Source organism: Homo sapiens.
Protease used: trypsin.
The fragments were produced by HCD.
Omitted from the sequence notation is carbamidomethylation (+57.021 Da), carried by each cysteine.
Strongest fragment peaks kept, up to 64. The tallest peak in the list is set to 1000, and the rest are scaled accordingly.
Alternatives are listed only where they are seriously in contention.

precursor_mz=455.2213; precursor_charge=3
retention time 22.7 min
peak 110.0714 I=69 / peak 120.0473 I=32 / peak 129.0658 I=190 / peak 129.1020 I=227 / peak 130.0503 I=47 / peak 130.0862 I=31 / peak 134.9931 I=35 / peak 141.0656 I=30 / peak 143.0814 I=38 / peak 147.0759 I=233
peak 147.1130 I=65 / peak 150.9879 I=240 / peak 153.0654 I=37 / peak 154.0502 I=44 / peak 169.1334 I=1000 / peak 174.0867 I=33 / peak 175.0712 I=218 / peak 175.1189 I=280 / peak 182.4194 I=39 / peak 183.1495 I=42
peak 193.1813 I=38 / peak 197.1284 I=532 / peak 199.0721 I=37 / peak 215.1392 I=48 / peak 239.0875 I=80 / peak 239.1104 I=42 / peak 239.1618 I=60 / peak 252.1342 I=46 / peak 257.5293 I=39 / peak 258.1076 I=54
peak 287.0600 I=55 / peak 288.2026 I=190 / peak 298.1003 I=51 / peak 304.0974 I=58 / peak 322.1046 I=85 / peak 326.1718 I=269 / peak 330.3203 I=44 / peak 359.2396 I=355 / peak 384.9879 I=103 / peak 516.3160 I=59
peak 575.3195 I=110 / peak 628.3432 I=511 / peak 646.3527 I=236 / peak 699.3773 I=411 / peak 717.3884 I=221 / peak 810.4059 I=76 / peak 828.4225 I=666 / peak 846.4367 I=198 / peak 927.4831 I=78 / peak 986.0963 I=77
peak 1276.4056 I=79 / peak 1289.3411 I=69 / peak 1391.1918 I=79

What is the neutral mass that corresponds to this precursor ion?
It comes to 1362.642 Da, via (m/z − 1.00728) × 3.

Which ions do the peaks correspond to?
m/z 175.12: y1 +R
m/z 288.20: y2 +L
m/z 359.24: y3 +A
m/z 575.32: y5 +SE
m/z 646.35: y6 +A
m/z 717.39: y7 +A
m/z 846.44: y8 +E
m/z 175.07: b2 +SS
m/z 322.10: b3 +M[+15.9949]
m/z 628.34: y6-H2O
m/z 699.38: y7-H2O
m/z 828.42: y8-H2O
m/z 927.48: y9-H2O
m/z 258.11: b3-CH4SO
m/z 304.10: b3-H2O
m/z 147.08: a2
m/z 143.08: internal AA
m/z 169.13: internal PV-CO
m/z 197.13: internal PV
m/z 326.17: internal PVE

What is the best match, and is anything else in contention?
SSM[+15.9949]PVEAASEALR 99%

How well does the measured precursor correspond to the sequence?
We calculate m/z 455.2223, so the error is -2.1 ppm.

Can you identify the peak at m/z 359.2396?
The peak at m/z 359.2396 is y3: the last 3 residues (ALR), charge 1+.